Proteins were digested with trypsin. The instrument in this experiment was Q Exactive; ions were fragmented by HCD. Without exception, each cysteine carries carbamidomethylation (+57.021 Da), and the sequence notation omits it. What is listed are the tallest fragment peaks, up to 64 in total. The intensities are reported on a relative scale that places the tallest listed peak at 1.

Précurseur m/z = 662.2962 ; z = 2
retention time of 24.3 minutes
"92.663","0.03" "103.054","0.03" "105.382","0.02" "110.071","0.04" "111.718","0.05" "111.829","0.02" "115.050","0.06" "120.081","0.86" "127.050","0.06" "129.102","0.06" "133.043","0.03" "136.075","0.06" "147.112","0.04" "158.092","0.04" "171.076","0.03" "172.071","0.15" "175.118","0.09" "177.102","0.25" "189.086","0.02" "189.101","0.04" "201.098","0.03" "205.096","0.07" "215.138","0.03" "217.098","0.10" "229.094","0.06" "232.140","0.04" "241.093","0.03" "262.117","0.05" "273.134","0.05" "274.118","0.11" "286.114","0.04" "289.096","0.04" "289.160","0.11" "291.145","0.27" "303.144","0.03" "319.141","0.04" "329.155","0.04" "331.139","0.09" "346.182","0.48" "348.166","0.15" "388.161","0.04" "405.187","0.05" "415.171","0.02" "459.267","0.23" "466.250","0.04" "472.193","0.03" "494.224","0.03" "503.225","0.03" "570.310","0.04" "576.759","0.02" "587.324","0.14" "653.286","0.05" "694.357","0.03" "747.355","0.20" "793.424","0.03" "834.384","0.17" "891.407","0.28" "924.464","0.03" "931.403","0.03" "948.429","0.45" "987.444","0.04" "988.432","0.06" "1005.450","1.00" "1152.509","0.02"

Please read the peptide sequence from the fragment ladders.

The uncharged mass of the precursor at m/z 662.2962 (2+) is 1322.578 Da.

y ions read from the C-terminal end; the starting point is water plus a proton (19.018):
y1 175.118: +156.100 = R
y2 232.140: +57.022 = G
y3 289.160: +57.020 = G
y4 346.182: +57.022 = G
y5 459.267: +113.085 = L/I
y6 587.324: +128.057 = Q
y7 747.355: +160.031 = C(+57.02)
y8 834.384: +87.029 = S
y9 891.407: +57.023 = G
y10 948.429: +57.022 = G
y11 1005.450: +57.021 = G
y12 1152.509: +147.059 = F
Gap between the last y ion and the whole peptide (MH+): 171.08 = a gap (could be G + N, in either order)

b series | from N-terminus | start H+ (1.007):
b? 115.050: +114.043 = tentatively N, or G + G
b? 172.071: +57.021 = G
b? 319.141: +147.070 = F

Sequence with mass gaps: <gap 114.043>GFGGGSCQLGGGR. Each L may be isoleucine.

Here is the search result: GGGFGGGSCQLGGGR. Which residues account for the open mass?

- GG: calculated 114.043, observed 114.043
The peptide's calculated mass is 1322.579 Da.

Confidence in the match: secure
Fragment ions:
  115.050 b2
  120.081 immonium F
  133.043 immonium C(cam)
  158.092 y1-NH3
  172.071 b3
  175.118 y1
  177.102 int. GF-CO
  205.096 int. GF
  232.140 y2
  262.117 int. GGF
  289.096 int. CQ
  289.160 y3
  291.145 a4
  319.141 b4
  329.155 y4-NH3
  346.182 y4
  415.171 b6-H2O
  459.267 y5
  472.193 b7-H2O
  494.224 y11-H2O^2
  503.225 y11^2
  576.759 y12^2
  587.324 y6
  653.286 p-H2O^2
  747.355 y7
  834.384 y8
  891.407 y9
  931.403 y10-NH3
  948.429 y10
  987.444 y11-H2O
  988.432 y11-NH3
  1005.450 y11
  1152.509 y12